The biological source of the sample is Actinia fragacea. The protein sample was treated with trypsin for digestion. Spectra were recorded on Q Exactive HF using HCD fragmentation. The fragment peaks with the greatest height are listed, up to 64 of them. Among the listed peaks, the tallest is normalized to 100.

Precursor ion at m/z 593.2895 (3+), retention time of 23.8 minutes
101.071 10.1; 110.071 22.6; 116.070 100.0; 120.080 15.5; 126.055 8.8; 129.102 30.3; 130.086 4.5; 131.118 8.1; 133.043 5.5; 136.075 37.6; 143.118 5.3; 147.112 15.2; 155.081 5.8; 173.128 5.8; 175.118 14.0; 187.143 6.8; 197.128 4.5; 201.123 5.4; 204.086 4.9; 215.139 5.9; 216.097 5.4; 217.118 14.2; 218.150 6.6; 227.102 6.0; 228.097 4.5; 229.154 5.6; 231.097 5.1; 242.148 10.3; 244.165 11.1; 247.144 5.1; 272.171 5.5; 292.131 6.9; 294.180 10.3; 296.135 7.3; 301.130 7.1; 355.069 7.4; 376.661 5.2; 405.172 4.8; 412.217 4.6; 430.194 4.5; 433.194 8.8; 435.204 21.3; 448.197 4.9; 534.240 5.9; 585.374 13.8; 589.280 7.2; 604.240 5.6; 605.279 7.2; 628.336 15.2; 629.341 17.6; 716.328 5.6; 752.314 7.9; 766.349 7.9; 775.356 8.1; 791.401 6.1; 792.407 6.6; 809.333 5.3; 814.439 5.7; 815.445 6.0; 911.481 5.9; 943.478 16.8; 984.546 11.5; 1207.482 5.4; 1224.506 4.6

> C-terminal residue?
The residue is proline (P).

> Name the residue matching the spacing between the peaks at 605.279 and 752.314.
A difference of 147.035 is observed; it matches methionine (M) with oxidation, residue mass 147.035.

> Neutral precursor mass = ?
Using (m/z − 1.00728) × 3, the mass is 1776.847 Da.

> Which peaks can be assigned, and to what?
110.07 Imm-H
116.07 y1
229.15 y2
296.14 b3
376.66 b7²⁺
405.17 b8²⁺
430.19 int EGDK
433.19 b4
534.24 b5
604.24 b12²⁺
605.28 b6
752.31 b7
766.35 b15-H2O²⁺
775.36 b15²⁺
809.33 b8
1207.48 b12

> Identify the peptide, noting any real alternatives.
TGHHTAM[+15.9949]GPEGDKLTLP [0.99]